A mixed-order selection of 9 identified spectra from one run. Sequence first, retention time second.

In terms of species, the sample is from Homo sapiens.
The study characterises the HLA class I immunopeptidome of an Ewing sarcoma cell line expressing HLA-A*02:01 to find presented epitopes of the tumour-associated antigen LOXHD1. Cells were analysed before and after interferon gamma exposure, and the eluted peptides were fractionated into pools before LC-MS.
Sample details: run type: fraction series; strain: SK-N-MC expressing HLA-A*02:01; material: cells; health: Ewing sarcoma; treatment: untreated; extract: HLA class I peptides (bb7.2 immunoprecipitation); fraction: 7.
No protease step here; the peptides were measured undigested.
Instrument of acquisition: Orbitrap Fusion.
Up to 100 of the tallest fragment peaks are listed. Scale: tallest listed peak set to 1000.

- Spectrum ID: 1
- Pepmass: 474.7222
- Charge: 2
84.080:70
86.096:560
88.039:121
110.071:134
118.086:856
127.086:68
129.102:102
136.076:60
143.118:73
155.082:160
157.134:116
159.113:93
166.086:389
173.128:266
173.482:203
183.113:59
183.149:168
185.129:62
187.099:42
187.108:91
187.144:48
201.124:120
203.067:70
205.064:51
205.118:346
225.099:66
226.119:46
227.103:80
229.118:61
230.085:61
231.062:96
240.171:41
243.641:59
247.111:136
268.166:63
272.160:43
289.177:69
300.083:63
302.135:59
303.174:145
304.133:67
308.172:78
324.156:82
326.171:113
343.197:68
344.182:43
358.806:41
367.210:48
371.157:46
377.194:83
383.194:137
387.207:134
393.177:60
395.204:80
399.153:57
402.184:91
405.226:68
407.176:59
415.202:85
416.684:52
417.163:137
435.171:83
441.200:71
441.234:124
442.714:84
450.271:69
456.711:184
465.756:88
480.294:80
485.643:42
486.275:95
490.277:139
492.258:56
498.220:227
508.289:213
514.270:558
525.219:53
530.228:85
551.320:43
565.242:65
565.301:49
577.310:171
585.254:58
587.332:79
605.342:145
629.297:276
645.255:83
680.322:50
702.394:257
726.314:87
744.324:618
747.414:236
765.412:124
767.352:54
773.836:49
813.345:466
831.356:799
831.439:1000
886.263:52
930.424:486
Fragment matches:
m/z 86.096: immonium L/I
m/z 88.039: immonium D
m/z 118.086: y_1
m/z 183.113: b_2-CH4SO
m/z 187.108: y_2-H2O
m/z 205.118: y_2
m/z 247.111: b_2
m/z 268.166: internal GPI
m/z 302.135: y_3-H2O
m/z 304.133: b_3
m/z 326.171: internal PID
m/z 383.194: internal GPID
m/z 415.202: internal M[+15.9949]GPI
m/z 417.163: y_4-H2O
m/z 435.171: y_4
m/z 441.200: internal PIDD
m/z 450.271: b_5-CH4SO
m/z 486.275: a_5
m/z 514.270: b_5
m/z 565.301: b_6-CH4SO
m/z 629.297: b_6
m/z 680.322: b_7-CH4SO
m/z 726.314: b_7-H2O
m/z 744.324: b_7
m/z 813.345: b_8-H2O
m/z 831.356: b_8
Proposed peptide: VM[+15.9949]GPIDDSV, 0.99
tR = 52.1 min

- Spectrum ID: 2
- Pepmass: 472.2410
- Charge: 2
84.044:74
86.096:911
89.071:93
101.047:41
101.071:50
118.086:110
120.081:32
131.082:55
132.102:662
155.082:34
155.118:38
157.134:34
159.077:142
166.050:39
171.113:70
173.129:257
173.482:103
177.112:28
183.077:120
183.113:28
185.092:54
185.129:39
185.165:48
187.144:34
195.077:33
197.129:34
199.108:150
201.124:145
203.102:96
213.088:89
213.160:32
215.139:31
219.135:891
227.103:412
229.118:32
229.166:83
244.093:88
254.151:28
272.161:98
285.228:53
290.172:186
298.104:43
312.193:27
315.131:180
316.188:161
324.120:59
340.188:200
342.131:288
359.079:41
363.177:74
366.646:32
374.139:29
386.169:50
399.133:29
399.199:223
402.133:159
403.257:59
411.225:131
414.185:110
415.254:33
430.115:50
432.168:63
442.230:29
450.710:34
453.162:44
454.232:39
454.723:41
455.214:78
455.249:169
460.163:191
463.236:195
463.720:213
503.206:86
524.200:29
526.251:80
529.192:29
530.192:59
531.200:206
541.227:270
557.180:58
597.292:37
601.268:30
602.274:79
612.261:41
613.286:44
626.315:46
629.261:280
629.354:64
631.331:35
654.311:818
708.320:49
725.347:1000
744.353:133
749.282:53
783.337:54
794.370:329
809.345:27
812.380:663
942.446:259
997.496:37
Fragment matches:
m/z 84.044: immonium E-H2O
m/z 86.096: immonium L/I
m/z 101.071: immonium Q
m/z 131.082: internal AS-CO
m/z 132.102: y_1
m/z 157.134: internal IA-CO
m/z 159.077: internal AS
m/z 183.077: b_2-NH3
m/z 185.092: internal DP-CO
m/z 185.129: internal IA
m/z 199.108: internal PE-CO
m/z 201.124: y_2-H2O
m/z 213.088: internal DP
m/z 219.135: y_2
m/z 227.103: internal PE
m/z 244.093: internal QD
m/z 272.161: y_3-H2O
m/z 290.172: y_3
m/z 298.104: b_3-NH3
m/z 315.131: b_3
m/z 324.120: internal DPE-H2O
m/z 340.188: internal PEI
m/z 342.131: internal DPE
m/z 403.257: y_4
m/z 411.225: internal PEIA
m/z 455.214: internal DPEI
m/z 463.236: parent-H2O++
m/z 524.200: b_5-NH3
m/z 541.227: b_5
m/z 626.315: a_6
m/z 629.354: y_6
m/z 654.311: b_6
m/z 708.320: b_7-NH3
m/z 725.347: b_7
m/z 794.370: b_8-H2O
m/z 812.380: b_8
Proposed peptide: AQDPEIASL, 0.99
tR = 63.7 min

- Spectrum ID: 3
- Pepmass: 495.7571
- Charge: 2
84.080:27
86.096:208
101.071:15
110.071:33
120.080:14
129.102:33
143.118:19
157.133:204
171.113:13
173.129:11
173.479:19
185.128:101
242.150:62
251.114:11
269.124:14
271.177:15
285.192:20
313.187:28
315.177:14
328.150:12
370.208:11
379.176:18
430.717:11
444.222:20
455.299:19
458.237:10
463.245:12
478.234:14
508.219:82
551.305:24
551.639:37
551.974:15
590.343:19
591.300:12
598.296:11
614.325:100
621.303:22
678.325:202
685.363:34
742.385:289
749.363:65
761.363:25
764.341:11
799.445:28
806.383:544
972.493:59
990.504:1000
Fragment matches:
m/z 86.096: immonium L/I
m/z 143.118: internal LG-CO
m/z 157.133: a_2
m/z 171.113: internal LG
m/z 185.128: b_2
m/z 242.150: b_3
m/z 285.192: a_4
m/z 313.187: b_4
m/z 315.177: y_3-CH4SO
m/z 370.208: b_5
m/z 379.176: y_3
m/z 444.222: y_4-CH4SO
m/z 458.237: b_9++
m/z 508.219: y_4
m/z 614.325: y_6-CH4SO
m/z 621.303: y_5
m/z 678.325: y_6
m/z 685.363: y_7-CH4SO
m/z 742.385: y_8-CH4SO
m/z 749.363: y_7
m/z 806.383: y_8
m/z 990.504: parent
Proposed peptide: ALGAGIERM[+15.9949]G, 0.99
tR = 33.0 min

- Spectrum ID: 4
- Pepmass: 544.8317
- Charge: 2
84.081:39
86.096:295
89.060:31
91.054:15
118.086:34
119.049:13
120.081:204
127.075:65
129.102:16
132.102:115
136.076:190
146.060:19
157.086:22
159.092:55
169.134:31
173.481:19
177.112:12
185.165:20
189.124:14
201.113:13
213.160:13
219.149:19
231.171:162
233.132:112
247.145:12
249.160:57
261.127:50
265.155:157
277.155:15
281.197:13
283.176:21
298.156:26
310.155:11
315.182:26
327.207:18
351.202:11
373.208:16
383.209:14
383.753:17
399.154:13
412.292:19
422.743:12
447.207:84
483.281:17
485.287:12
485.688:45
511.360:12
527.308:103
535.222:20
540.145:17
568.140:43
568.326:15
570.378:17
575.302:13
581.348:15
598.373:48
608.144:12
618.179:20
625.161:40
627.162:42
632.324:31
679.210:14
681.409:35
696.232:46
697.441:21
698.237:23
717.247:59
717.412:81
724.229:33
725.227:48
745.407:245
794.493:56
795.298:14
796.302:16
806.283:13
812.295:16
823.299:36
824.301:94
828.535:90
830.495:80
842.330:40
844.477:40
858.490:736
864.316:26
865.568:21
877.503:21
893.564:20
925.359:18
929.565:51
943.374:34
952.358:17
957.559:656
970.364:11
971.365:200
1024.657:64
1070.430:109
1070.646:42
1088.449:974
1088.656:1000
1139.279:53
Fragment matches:
m/z 84.081: immonium K-NH3
m/z 86.096: immonium L/I
m/z 132.102: y_1
m/z 159.092: immonium W
m/z 213.160: y_2-H2O
m/z 231.171: y_2
m/z 233.132: a_2
m/z 261.127: b_2
m/z 373.208: b_6++
m/z 383.209: b_3-CH4SO
m/z 412.292: internal KGLI
m/z 447.207: b_3
m/z 485.287: internal IWKG
m/z 568.326: b_5-CH4SO
m/z 575.302: b_4
m/z 632.324: b_5
m/z 681.409: b_6-CH4SO
m/z 717.412: a_6
m/z 745.407: b_6
m/z 794.493: b_7-CH4SO
m/z 828.535: y_7
m/z 830.495: a_7
m/z 858.490: b_7
m/z 893.564: b_8-CH4SO
m/z 929.565: a_8
m/z 957.559: b_8
m/z 1088.656: parent
Proposed peptide: M[+15.9949]IWKGLIVL, 0.99
tR = 90.7 min

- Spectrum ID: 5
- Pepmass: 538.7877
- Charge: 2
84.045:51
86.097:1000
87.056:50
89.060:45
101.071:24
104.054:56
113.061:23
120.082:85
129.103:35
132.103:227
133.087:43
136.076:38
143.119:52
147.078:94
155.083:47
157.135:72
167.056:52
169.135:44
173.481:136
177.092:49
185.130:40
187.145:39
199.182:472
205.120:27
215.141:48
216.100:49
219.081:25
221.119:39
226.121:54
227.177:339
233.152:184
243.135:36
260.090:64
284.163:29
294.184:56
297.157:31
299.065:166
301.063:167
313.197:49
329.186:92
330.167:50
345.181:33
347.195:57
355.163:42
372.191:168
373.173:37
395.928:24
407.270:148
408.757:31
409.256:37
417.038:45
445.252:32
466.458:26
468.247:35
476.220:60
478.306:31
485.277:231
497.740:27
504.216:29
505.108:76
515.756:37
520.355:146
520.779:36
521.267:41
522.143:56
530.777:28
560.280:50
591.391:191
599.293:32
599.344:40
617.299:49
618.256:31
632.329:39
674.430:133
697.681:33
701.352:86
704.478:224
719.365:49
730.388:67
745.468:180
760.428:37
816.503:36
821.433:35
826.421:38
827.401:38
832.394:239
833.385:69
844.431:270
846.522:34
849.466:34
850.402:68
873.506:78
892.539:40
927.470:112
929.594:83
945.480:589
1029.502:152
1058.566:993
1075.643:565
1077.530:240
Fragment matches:
m/z 86.097: immonium L/I
m/z 87.056: immonium N
m/z 104.054: immonium M
m/z 132.103: y_1
m/z 199.182: a_2
m/z 215.141: y_2-H2O
m/z 216.100: internal NT
m/z 219.081: internal MS
m/z 227.177: b_2
m/z 233.152: y_2
m/z 260.090: internal SDG
m/z 329.186: y_3-H2O
m/z 330.167: y_3-NH3
m/z 347.195: y_3
m/z 373.173: internal SDGL
m/z 445.252: b_4
m/z 560.280: b_5
m/z 599.293: b_6-H2O
m/z 617.299: b_6
m/z 632.329: y_6
m/z 701.352: y_7-H2O
m/z 719.365: y_7
m/z 730.388: b_7
m/z 826.421: b_8-H2O
m/z 827.401: b_8-NH3
m/z 832.394: y_8-H2O
m/z 833.385: y_8-NH3
m/z 844.431: b_8
m/z 850.402: y_8
m/z 927.470: b_9-H2O
m/z 945.480: b_9
Proposed peptide: LLMSDGLNTL, 0.99
tR = 90.4 min

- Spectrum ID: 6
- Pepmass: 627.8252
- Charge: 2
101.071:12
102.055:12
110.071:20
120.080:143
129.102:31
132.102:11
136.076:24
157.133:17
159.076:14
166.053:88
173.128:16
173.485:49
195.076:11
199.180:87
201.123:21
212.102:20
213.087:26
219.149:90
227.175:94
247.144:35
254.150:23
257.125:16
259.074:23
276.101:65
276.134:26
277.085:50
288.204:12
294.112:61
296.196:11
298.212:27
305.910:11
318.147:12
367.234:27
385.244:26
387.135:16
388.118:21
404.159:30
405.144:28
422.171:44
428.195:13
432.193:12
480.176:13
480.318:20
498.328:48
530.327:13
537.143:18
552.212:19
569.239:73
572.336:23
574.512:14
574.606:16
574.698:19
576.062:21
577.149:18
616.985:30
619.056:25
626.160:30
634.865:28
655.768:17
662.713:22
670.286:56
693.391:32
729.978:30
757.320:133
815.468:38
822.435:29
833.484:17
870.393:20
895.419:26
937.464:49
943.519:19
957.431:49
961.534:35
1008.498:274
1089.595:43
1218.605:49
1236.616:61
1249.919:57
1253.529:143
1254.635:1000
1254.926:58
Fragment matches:
m/z 101.071: immonium Q
m/z 102.055: y_1-CH4SO
m/z 120.080: immonium F
m/z 166.053: y_1
m/z 199.180: a_2
m/z 227.175: b_2
m/z 276.101: y_2-H2O
m/z 277.085: y_2-NH3
m/z 294.112: y_2
m/z 298.212: b_3
m/z 367.234: b_4-H2O
m/z 385.244: b_4
m/z 404.159: y_3-H2O
m/z 405.144: y_3-NH3
m/z 422.171: y_3
m/z 480.318: b_5-H2O
m/z 498.328: b_5
m/z 552.212: y_4-NH3
m/z 569.239: y_4
m/z 670.286: y_5
m/z 757.320: y_6
m/z 815.468: b_8-H2O
m/z 833.484: b_8
m/z 943.519: b_9-H2O
m/z 957.431: y_8
m/z 961.534: b_9
m/z 1089.595: b_10
m/z 1254.635: parent
Proposed peptide: ILASLSTFQQM[+15.9949], 0.99
tR = 77.8 min

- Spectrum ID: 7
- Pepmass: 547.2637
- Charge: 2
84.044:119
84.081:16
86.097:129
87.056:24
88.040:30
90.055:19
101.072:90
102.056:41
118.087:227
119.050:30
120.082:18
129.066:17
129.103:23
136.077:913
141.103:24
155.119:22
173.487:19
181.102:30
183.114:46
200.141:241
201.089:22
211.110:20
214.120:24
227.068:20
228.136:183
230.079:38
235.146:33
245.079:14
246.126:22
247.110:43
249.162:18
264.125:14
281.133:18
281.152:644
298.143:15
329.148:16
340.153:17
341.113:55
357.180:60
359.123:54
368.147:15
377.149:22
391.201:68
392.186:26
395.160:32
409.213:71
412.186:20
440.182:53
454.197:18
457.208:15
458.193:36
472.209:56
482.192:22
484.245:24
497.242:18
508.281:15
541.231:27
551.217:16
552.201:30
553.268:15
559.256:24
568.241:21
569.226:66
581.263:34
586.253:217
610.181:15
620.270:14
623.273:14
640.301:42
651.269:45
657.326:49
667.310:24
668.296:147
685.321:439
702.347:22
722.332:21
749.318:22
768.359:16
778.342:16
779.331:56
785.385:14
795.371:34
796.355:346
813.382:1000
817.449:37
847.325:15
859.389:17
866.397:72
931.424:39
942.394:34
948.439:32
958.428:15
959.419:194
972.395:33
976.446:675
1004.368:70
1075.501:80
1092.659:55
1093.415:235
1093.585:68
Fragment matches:
m/z 84.044: immonium E-H2O
m/z 86.097: immonium L/I
m/z 87.056: a_1
m/z 88.040: immonium D
m/z 101.072: immonium Q
m/z 102.056: immonium E
m/z 118.087: y_1
m/z 136.077: immonium Y
m/z 200.141: a_2
m/z 211.110: b_2-NH3
m/z 214.120: internal NV
m/z 227.068: internal ED-H2O
m/z 228.136: b_2
m/z 230.079: internal DN
m/z 245.079: internal ED
m/z 281.152: y_2
m/z 329.148: internal DNV
m/z 340.153: b_3-NH3
m/z 341.113: internal EDN-H2O
m/z 357.180: b_3
m/z 359.123: internal EDN
m/z 391.201: y_3-H2O
m/z 392.186: y_3-NH3
m/z 409.213: y_3
m/z 454.197: b_4-H2O
m/z 457.208: internal DNVQ
m/z 458.193: internal EDNV
m/z 472.209: b_4
m/z 508.281: y_4
m/z 568.241: b_5-H2O
m/z 569.226: b_5-NH3
m/z 586.253: b_5
m/z 657.326: a_6
m/z 667.310: b_6-H2O
m/z 668.296: b_6-NH3
m/z 685.321: b_6
m/z 785.385: a_7
m/z 795.371: b_7-H2O
m/z 796.355: b_7-NH3
m/z 813.382: b_7
m/z 866.397: y_7
m/z 958.428: b_8-H2O
m/z 959.419: b_8-NH3
m/z 976.446: b_8
Proposed peptide: NLEDNVQYV, 0.99
tR = 64.8 min

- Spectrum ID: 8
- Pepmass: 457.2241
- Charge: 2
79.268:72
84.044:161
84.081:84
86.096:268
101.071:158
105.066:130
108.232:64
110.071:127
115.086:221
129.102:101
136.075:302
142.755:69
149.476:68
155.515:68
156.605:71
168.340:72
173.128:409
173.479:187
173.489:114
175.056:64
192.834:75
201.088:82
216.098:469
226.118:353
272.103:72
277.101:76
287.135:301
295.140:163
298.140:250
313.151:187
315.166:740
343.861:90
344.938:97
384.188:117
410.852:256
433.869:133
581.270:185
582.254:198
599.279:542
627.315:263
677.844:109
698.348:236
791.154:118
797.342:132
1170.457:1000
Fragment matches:
m/z 84.044: immonium Q-NH3
m/z 101.071: immonium Q
m/z 201.088: y_2-NH3
m/z 216.098: b_2
m/z 287.135: b_3
m/z 295.140: internal PSQ-H2O
m/z 298.140: y_3-NH3
m/z 313.151: internal PSQ
m/z 315.166: y_3
m/z 384.188: b_4
m/z 581.270: b_6-H2O
m/z 582.254: b_6-NH3
m/z 599.279: b_6
m/z 627.315: y_6
m/z 698.348: y_7
Proposed peptide: SQAPSQPQA, 0.98
tR = 23.0 min

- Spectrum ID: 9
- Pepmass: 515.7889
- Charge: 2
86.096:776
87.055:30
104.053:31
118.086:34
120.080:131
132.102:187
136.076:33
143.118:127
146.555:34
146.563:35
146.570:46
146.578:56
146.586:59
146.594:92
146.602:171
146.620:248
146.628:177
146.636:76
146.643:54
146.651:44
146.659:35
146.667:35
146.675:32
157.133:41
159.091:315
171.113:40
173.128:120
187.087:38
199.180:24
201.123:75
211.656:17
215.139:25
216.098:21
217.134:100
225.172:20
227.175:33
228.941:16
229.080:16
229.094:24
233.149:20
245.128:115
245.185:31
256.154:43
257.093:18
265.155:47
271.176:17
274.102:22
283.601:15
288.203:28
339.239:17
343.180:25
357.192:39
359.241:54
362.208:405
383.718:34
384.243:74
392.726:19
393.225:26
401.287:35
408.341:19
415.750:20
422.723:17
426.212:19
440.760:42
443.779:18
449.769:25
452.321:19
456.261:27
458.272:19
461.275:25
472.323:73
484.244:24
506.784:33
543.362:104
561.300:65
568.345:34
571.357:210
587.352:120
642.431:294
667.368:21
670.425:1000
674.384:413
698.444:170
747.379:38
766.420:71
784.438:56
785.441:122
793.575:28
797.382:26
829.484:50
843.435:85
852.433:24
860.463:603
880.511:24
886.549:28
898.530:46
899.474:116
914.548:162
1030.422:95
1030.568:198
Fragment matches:
m/z 86.096: immonium L/I
m/z 132.102: y_1
m/z 143.118: a_2
m/z 159.091: immonium W
m/z 171.113: b_2
m/z 271.176: y_2-NH3
m/z 274.102: internal SDA
m/z 288.203: y_2
m/z 357.192: b_3
m/z 401.287: y_3
m/z 426.212: b_4-H2O
m/z 472.323: y_4
m/z 506.784: parent-H2O++
m/z 587.352: y_5
m/z 674.384: y_6
m/z 843.435: y_7-NH3
m/z 860.463: y_7
m/z 899.474: b_8
m/z 1030.568: parent
Proposed peptide: GLWSDALRI, 0.99
Probable co-eluting peptide: RLTSLVPFV, 2+, precursor 516.32. Ions: y_1 118.086, y_2 265.155, y_3 362.208, b_4 458.272, y_4 461.275, b_5 571.357, b_6 670.425, b_8 914.548
tR = 88.5 min